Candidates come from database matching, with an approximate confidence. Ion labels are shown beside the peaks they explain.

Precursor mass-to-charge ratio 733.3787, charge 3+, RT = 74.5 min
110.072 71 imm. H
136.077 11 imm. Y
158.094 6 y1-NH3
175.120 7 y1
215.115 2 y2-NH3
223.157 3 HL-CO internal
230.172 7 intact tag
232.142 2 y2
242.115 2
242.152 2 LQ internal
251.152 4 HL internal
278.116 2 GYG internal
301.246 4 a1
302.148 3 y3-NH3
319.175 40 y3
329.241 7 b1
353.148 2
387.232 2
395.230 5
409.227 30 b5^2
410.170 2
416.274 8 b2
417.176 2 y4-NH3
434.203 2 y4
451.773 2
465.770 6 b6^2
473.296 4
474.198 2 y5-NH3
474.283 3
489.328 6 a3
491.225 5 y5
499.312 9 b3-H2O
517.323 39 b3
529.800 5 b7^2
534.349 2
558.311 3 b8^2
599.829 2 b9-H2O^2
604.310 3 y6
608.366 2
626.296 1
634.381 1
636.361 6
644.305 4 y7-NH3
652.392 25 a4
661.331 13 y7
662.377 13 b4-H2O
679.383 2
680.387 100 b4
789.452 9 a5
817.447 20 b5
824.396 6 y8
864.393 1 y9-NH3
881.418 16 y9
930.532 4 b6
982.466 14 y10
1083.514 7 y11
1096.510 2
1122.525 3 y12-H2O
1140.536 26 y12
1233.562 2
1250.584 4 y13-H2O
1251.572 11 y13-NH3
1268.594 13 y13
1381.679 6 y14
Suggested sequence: (+229.16)-VSTYHLQGTTGYGLGDSGR
Conf.: 99%
Error: +8.0 ppm | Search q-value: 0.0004 | From protein: Aluminium resistance family protein (Dhaf_2723, B8FWD7) | Residues: 48-66 | Measured neutral mass: 2197.114 Da | Order not shown by the fragments: none

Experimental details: Organism of origin: Desulfitobacterium hafniense DCB-2. Sample conditions: strain: DCB-2; material: cells; extract: OFF-Gel peptide fraction; fraction: 09. Proteins were digested with trypsin. The spectra come from Orbitrap Fusion Lumos, and fragmentation was by HCD.